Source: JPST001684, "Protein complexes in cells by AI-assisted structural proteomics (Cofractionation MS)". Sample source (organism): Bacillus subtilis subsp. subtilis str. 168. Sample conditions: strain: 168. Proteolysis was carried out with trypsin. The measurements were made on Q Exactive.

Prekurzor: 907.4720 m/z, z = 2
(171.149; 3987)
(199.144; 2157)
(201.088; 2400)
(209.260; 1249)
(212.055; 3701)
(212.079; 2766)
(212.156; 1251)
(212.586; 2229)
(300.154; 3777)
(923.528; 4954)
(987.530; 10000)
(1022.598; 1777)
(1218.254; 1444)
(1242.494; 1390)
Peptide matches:
* VVEAEAEVPLAM(ox)AEALR (confidence 60%)
Ions assigned:
171.149	a2
199.144	b2
300.154	VEA internal
923.528	y9-CH4SO
987.530	y9
1022.598	y10-CH4SO